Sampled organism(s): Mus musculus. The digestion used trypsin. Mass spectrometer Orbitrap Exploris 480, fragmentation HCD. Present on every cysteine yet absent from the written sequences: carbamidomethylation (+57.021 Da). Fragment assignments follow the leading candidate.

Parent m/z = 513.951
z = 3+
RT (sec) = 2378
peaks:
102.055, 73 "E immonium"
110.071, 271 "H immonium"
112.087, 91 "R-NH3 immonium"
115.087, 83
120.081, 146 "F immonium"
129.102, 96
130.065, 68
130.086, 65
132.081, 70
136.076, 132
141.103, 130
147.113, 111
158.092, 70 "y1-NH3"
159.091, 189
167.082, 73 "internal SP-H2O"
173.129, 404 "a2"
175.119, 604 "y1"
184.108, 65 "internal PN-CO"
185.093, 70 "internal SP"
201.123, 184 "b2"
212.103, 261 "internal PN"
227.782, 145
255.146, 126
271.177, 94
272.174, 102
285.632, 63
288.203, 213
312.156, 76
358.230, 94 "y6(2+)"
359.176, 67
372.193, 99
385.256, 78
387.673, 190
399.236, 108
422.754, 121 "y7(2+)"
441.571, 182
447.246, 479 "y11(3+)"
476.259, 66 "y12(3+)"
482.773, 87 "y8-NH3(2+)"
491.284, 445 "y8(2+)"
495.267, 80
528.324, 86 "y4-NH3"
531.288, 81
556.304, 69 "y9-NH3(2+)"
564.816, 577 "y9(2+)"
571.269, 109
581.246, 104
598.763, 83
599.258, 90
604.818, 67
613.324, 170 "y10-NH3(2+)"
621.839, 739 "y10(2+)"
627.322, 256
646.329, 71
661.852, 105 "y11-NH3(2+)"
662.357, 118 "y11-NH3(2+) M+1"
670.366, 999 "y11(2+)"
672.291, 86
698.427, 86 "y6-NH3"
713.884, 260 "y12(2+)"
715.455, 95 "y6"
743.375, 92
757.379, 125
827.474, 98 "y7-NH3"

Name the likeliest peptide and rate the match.
1. LSPNFHEAVTLRR | confident